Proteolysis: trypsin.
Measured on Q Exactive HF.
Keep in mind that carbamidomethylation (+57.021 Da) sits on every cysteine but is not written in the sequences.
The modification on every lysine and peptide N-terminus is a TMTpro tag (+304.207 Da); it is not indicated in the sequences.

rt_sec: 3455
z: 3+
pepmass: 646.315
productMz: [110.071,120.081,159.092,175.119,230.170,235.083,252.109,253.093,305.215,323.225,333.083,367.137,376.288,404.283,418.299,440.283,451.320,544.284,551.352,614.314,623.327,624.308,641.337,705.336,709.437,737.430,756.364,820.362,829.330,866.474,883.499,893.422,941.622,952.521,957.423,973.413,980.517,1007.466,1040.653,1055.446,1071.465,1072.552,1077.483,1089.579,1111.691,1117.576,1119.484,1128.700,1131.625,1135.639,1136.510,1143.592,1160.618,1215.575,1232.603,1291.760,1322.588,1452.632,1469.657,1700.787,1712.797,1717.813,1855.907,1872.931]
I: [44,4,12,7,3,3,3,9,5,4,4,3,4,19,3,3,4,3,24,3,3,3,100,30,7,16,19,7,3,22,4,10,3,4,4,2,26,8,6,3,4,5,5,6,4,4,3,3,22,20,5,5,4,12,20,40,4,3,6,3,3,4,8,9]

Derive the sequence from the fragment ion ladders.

Precursor m/z = 646.315, charge = 3+, neutral mass = 1935.923 Da.

The y-ion series, read from the C-terminus, with a start of 19.018 (water plus a proton):
y1 175.119: +156.101 = R
y ion 705.336: +530.217 = a gap, not read here
y ion 820.362: +115.026 = D
y ion 957.423: +137.061 = H
y ion 1071.465: +114.042 = N
From the last y ion to the intact peptide (MH+): 865.47 = a gap, not read here

Take a proton (1.007) as the start and read the b series from the N-terminus:
b1 404.283: +403.276 = V with the terminal +304.21
b2 551.352: +147.069 = F
b3 737.430: +186.078 = W
b4 866.474: +129.044 = E
b5 980.517: +114.043 = N
b6 1117.576: +137.059 = H
b7 1232.603: +115.027 = D

These singly charged ions give only part of the sequence: VFWENHD(530.217 Da)R.

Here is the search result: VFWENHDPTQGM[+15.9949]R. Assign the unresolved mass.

530.217 Da is PTQGM[+15.9949], whose residues add up to 530.216.
Total: 1935.922 Da calculated, 1935.923 Da from the precursor.

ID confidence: 99%
What each peak is: [(110.07, "Imm-H"), (120.08, "Imm-F"), (159.09, "Imm-W"), (175.12, "y1"), (252.11, "internal-NH"), (253.09, "internal-HD"), (305.22, "tag ion"), (367.14, "internal-NHD"), (376.29, "a1"), (404.28, "b1"), (544.28, "y5-CH4SO"), (551.35, "b2"), (641.34, "y6-CH4SO"), (705.34, "y6"), (709.44, "a3"), (737.43, "b3"), (756.36, "y7-CH4SO"), (820.36, "y7"), (866.47, "b4"), (893.42, "y8-CH4SO"), (952.52, "a5"), (957.42, "y8"), (980.52, "b5"), (1007.47, "y9-CH4SO"), (1071.47, "y9"), (1089.58, "a6"), (1117.58, "b6"), (1136.51, "y10-CH4SO"), (1215.58, "b7-NH3"), (1232.60, "b7"), (1322.59, "y11-CH4SO"), (1469.66, "y12-CH4SO")]